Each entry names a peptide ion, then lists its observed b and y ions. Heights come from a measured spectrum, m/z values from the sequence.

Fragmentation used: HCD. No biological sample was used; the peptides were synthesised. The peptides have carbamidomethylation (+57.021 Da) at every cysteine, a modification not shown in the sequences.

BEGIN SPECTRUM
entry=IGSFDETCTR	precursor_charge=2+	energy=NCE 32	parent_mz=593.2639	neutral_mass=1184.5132
Mass  RelativeIntensity %  Annotation
171.113  62  b2
175.119  67  y1
258.145  84  b3
276.167  10  y2
405.213  2  b4
436.197  25  y3
464.695  13  y7++
508.211  8  y8++
520.240  11  b5
537.245  43  y4
666.288  65  y5
750.330  2  b7
781.315  97  y6
910.361  1  b8
928.383  48  y7
1011.409  1  b9
1015.415  31  y8
1072.436  100  y9
END SPECTRUM

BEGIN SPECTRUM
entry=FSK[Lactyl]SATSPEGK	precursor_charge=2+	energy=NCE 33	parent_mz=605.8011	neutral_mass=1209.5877
Mass  RelativeIntensity %  Annotation
147.113  16  y1
204.134  28  y2
235.108  11  b2
333.177  3  y3
391.190  10  b7++
430.230  60  y4
435.224  8  b3
488.751  12  y9++
504.238  4  b9++
517.262  23  y5
522.256  2  b4
532.267  13  y10++
618.309  23  y6
689.346  31  y7
776.378  100  y8
976.495  28  y9
1063.527  19  y10
END SPECTRUM

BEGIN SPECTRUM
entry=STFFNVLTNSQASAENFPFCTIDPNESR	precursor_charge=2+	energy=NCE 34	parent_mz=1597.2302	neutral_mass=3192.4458
Mass  RelativeIntensity %  Annotation
175.119  4  y1
262.151  9  y2
336.155  2  b3
391.194  2  y3
483.224  1  b4
505.237  1  y4
597.267  3  b5
602.289  100  y5
696.335  6  b6
717.316  10  y6
830.400  3  y7
931.448  5  y8
1091.479  4  y9
1335.600  12  y11
1482.668  3  y12
1725.754  1  y14
1883.823  2  y16
END SPECTRUM

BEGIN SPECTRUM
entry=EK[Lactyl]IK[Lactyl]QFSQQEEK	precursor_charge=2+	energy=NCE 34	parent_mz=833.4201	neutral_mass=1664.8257
Mass  RelativeIntensity %  Annotation
147.113  18  y1
276.155  19  y2
330.166  96  b2
405.198  11  y3
443.250  28  b3
533.257  26  y4
612.299  6  y9++
643.366  7  b4
661.315  16  y5
748.347  81  y6
895.416  99  y7
1023.474  56  y8
1223.590  100  y9
1336.674  60  y10
END SPECTRUM

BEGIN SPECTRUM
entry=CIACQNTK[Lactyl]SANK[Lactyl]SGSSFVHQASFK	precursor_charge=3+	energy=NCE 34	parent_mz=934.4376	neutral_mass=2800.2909
Mass  RelativeIntensity %  Annotation
147.113  23  y1
294.181  27  y2
345.159  66  b3
381.213  22  y3
452.250  33  y4
580.309  45  y5
717.368  72  y6
741.373  14  y13++
816.436  49  y7
876.388  17  b15++
877.429  25  y16++
963.505  20  y8
1050.537  19  y9
1137.569  15  y10
1194.590  68  y11
1281.622  100  y12
1481.738  23  y13
1753.850  29  y16
END SPECTRUM

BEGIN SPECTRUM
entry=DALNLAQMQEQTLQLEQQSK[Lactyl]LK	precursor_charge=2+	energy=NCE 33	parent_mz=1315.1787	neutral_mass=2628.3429
Mass  RelativeIntensity %  Annotation
147.113  22  y1
187.071  33  b2
260.197  32  y2
300.155  71  b3
414.198  89  b4
460.313  35  y3
527.282  83  b5
547.345  54  y4
598.320  50  b6
675.404  50  y5
803.462  45  y6
857.419  41  b8
932.505  100  y7
1045.589  99  y8
1173.647  69  y9
1286.731  41  y10
1387.779  65  y11
END SPECTRUM

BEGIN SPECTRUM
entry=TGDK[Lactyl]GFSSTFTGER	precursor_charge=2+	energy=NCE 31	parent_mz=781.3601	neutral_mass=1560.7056
Mass  RelativeIntensity %  Annotation
159.076  11  b2
175.119  25  y1
274.103  13  b3
304.162  4  y2
361.183  19  y3
462.231  22  y4
474.219  17  b4
477.214  1  b9++
516.243  2  y9++
531.241  13  b5
609.299  20  y5
644.812  7  y11++
678.309  10  b6
710.347  24  y6
730.836  1  y13++
765.341  4  b7
797.379  40  y7
852.373  1  b8
884.411  83  y8
953.421  1  b9
1031.479  45  y9
1088.501  100  y10
1100.490  1  b10
1201.537  1  b11
1258.559  1  b12
1288.617  11  y11
1387.601  1  b13
1403.644  3  y12
1460.665  1  y13
END SPECTRUM

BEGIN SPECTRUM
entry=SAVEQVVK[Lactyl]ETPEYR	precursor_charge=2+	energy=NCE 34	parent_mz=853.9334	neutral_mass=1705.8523
Mass  RelativeIntensity %  Annotation
159.076  22  b2
175.119  18  y1
258.145  25  b3
338.182  32  y2
387.187  18  b4
564.278  45  y4
614.314  8  b6
665.325  49  y5
794.368  61  y6
994.484  82  y7
1093.552  100  y8
1192.621  60  y9
1320.679  33  y10
END SPECTRUM

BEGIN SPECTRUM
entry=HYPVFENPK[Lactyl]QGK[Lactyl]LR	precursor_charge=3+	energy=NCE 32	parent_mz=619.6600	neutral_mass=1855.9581
Mass  RelativeIntensity %  Annotation
175.119  38  y1
273.174  1  y4++
288.203  19  y2
301.130  49  b2
322.663  2  b5++
337.203  2  y5++
387.184  1  b6++
437.261  9  y6++
485.788  100  y7++
488.319  4  y3
497.251  34  b4
542.809  1  y8++
545.341  69  y4
592.790  2  b9++
644.319  21  b5
673.399  92  y5
685.330  7  b11++
773.362  37  b6
873.515  15  y6
887.405  22  b7
970.568  42  y7
984.457  6  b8
1084.611  9  y8
1213.654  1  y9
1459.790  1  y11
END SPECTRUM

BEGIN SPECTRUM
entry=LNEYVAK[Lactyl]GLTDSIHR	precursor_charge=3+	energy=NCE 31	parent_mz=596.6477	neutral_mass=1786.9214
Mass  RelativeIntensity %  Annotation
156.593  1  y2++
175.119  41  y1
228.134  62  b2
256.651  2  y4++
312.178  26  y2
314.164  4  y5++
357.177  33  b3
364.688  12  y6++
421.230  6  y7++
425.262  6  y3
445.735  1  b7++
449.741  9  y8++
512.294  36  y4
520.240  7  b4
530.787  1  b9++
549.799  30  y9++
585.317  45  y10++
619.309  4  b5
627.321  27  y5
634.852  29  y11++
716.383  8  y12++
728.369  52  y6
780.904  5  y13++
837.926  5  y14++
841.453  17  y7
890.462  1  b7
898.474  100  y8
947.483  4  b8
1098.590  23  y9
1169.627  30  y10
1268.696  4  y11
1276.642  1  b11
1431.759  2  y12
END SPECTRUM

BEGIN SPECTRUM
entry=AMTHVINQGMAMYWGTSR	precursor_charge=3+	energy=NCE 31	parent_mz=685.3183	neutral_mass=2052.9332
Mass  RelativeIntensity %  Annotation
175.119  23  y1
182.103  1  y3++
203.085  13  b2
221.099  1  b4++
262.151  9  y2
303.653  3  y5++
327.176  7  b6++
363.199  11  y3
384.197  7  b7++
385.185  14  y6++
420.220  90  y4
441.191  18  b4
448.226  6  b8++
476.737  31  b9++
486.224  4  y8++
540.260  28  b5
542.257  14  b10++
577.776  8  b11++
580.255  1  y10++
606.299  96  y5
653.344  22  b6
701.306  1  y12++
767.387  8  b7
769.363  100  y6
807.382  1  y14++
817.867  1  b14++
846.378  1  b15++
895.445  11  b8
900.403  67  y7
926.435  1  y16++
940.418  2  b17++
952.467  52  b9
971.440  57  y8
1083.507  9  b10
1102.481  14  y9
1154.545  20  b11
1159.502  12  y10
1285.585  8  b12
1401.604  1  y12
1448.648  2  b13
1613.756  1  y14
END SPECTRUM

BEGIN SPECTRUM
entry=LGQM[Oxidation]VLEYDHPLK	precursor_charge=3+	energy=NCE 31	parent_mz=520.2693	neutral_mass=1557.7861
Mass  RelativeIntensity %  Annotation
147.113  20  y1
171.113  13  b2
247.658  3  y4++
260.197  6  y2
299.171  7  b3
357.250  44  y3
386.703  51  y6++
446.207  20  b4
451.224  12  y7++
494.309  20  y4
507.766  20  y8++
545.275  8  b5
601.779  3  b10++
609.336  23  y5
630.818  5  y10++
658.359  1  b6
694.848  4  y11++
723.358  13  y12++
772.399  100  y6
901.441  24  y7
1014.525  15  y8
1113.594  5  y9
1202.551  1  b10
1260.629  4  y10
END SPECTRUM

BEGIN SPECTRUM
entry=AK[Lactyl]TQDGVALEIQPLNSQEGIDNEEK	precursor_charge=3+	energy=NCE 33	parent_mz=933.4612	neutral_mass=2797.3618
Mass  RelativeIntensity %  Annotation
147.113  24  y1
272.160  25  b2
276.155  9  y2
373.208  10  b3
386.695  18  b7++
422.214  21  b8++
478.756  8  b9++
519.241  34  y4
616.294  14  b5
634.268  34  y5
673.315  12  b6
736.847  23  y13++
772.384  24  b7
804.373  40  y7
843.421  54  b8
933.416  38  y8
956.505  13  b9
1085.547  18  b10
1148.507  20  y10
1262.550  40  y11
1375.634  8  y12
1472.686  100  y13
END SPECTRUM